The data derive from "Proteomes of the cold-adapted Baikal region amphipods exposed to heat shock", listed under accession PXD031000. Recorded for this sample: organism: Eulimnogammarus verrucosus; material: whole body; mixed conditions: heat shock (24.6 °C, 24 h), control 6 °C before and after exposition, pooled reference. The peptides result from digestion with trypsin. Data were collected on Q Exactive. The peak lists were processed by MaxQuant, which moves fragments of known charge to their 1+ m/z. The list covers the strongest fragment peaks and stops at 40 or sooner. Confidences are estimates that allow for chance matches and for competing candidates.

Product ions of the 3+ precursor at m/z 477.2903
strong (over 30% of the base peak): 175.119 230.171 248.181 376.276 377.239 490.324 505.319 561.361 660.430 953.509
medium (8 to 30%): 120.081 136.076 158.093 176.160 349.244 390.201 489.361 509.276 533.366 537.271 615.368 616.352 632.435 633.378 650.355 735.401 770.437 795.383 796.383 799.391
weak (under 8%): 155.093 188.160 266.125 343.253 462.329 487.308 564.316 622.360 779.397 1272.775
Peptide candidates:
* [TMT6plex]-FIAVHQEK[TMT6plex] [0.99]
Formula: C61[13C]8H110N14[15N]2O16 | Precursor error: -0.3 ppm | Intensity explained: 61% | Backbone bonds with an ion: 7 of 7 | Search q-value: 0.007 | Measured neutral mass: 1428.849 Da | Residues whose order the peaks leave open: none
Peak annotations: 120.08 (Imm-F), 230.17 (tag ion), 266.13 (int(HQ)), 349.24 (a1), 376.28 (y1), 377.24 (b1), 462.33 (a2), 487.31 (y2-H2O), 490.32 (b2), 505.32 (y2), 533.37 (a3), 561.36 (b3), 615.37 (y3-H2O), 616.35 (y3-NH3), 632.44 (a4), 633.38 (y3), 660.43 (b4), 770.44 (y4)